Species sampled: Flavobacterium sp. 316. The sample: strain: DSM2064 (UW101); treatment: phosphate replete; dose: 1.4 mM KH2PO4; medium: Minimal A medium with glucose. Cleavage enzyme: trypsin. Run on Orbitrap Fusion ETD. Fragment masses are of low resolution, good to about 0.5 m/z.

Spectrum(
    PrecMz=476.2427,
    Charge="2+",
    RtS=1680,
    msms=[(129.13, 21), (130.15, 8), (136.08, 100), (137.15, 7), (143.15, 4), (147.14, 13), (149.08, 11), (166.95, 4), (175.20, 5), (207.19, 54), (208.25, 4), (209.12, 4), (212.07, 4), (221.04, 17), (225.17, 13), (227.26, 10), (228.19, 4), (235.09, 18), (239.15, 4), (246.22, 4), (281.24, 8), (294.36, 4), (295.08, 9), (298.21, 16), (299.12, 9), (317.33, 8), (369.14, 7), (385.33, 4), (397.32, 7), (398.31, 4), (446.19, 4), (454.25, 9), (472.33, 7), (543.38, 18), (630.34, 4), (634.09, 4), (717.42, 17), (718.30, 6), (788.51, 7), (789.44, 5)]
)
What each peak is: y1 (147.14) | y2 (246.22) | y3 (317.33) | y5 (543.38) | y6 (630.34) | y7 (717.42) | y8 (788.51) | b2 (235.09) | y1-H2O (129.13) | a2 (207.19) | y7 13C (718.30) | y8 13C (789.44)
Putative peptide: YASSPEAVK
Reliability: 0.99
Error: -0.1 ppm
Intensity explained: 38%
Bond coverage: 7 of 8
From protein: 4-deoxy-L-threo-5-hexosulose-uronate ketol-isomerase (kduI, A0ABY0M288)
Location: 8-16